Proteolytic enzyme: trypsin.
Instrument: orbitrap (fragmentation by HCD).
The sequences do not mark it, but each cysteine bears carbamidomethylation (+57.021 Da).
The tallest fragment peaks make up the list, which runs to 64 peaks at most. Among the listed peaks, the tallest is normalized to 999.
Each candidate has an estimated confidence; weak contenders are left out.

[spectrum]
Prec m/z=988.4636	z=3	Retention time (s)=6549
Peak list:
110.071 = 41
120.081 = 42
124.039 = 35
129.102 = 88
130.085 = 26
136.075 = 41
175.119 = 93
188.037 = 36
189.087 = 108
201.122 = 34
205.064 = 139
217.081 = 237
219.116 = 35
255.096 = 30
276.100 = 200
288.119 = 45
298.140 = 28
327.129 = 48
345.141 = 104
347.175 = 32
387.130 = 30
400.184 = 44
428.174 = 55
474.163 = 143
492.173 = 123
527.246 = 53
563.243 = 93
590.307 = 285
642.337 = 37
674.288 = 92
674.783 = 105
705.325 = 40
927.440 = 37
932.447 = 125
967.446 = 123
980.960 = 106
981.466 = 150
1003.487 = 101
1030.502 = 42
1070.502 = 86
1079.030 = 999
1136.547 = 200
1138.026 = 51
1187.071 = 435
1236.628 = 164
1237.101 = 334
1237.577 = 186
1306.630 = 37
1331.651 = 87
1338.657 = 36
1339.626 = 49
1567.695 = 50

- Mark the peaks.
  175.119 -> y1 +R | 590.307 -> y5 | 705.325 -> y6 +D | 932.447 -> y8 +QV | 1003.487 -> y9 +A | 1331.651 -> y12 +NTL | 1030.502 -> y18²⁺ | 1079.030 -> y19²⁺ +P | 1136.547 -> y20²⁺ +D | 1187.071 -> y21²⁺ +T | 1338.657 -> y24²⁺ +GM[Oxidation]V | 217.081 -> b2 +SE | 288.119 -> b3 +A | 345.141 -> b4 +G | 492.173 -> b5 +M[Oxidation] | 980.960 -> b18²⁺ | 1070.502 -> y19-NH3²⁺ | 1306.630 -> y24-CH4SO²⁺ | 327.129 -> b4-H2O | 428.174 -> b5-CH4SO | 474.163 -> b5-H2O | 527.246 -> b6-CH4SO | 674.288 -> b7-H2O | 189.087 -> a2 | 201.122 -> internal-VT | 205.064 -> internal-GM[Oxidation] | 276.100 -> internal-AGM[Oxidation] | 981.466 -> b18²⁺ iso1

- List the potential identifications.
  SEAGM[Oxidation]VTDPVTCRPDNTLAQVDALCAR
Est. probability: 0.99
Runners-up: none found

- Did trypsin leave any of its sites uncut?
  No missed sites.

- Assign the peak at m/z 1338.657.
  The peak at m/z 1338.657 is the ion y24²⁺, which here means the last 24 residues (GMVTDPVTCRPDNTLAQVDALCAR), charge 2+.